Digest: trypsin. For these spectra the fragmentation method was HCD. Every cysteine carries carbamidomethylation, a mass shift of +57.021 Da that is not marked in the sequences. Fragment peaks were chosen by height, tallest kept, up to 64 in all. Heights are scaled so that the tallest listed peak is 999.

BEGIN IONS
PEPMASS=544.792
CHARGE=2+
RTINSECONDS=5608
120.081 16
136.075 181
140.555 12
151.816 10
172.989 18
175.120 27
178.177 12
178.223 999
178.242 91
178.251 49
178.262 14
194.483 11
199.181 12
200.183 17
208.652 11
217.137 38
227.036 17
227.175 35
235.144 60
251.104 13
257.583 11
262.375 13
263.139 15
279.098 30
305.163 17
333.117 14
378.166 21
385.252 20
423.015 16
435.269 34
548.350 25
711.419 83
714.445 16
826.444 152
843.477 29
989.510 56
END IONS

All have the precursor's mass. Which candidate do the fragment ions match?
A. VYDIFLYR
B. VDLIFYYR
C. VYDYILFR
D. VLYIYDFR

Candidate C.

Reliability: 99%
Peak identities:
136.075	imm. Y
826.444	y6
711.419	y5
235.144	a2
989.510	y7
435.269	y3
175.120	y1
548.350	y4
378.166	b3
305.163	y2-NH3
120.081	imm. F
263.139	b2